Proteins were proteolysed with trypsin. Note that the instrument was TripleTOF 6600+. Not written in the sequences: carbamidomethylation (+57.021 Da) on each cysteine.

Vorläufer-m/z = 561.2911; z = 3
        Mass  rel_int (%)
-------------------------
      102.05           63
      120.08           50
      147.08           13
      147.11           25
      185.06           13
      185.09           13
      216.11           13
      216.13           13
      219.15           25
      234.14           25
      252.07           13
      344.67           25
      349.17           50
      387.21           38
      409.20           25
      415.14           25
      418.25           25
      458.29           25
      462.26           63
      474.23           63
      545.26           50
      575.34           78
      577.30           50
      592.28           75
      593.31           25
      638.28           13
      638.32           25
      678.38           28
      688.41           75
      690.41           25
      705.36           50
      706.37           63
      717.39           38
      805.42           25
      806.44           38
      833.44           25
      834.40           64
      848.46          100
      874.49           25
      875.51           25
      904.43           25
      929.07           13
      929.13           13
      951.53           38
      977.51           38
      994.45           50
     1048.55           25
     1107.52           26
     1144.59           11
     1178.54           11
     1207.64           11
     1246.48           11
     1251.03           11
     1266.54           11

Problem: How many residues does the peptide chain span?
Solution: 14 residues long.

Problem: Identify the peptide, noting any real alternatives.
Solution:
#1 YRGTNLECILLDSK	99%

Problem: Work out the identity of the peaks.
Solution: 102.05: imm(E) | 147.11: y1 | 216.13: y2-18 | 344.67: b6-17^2 | 349.17: y3 | 409.20: b7-17^2 | 462.26: y4 | 545.26: b9-18^2 | 575.34: y5 | 592.28: b5 | 688.41: y6 | 705.36: b6 | 834.40: b7 | 848.46: y7 | 977.51: y8 | 994.45: b8 | 1107.52: b9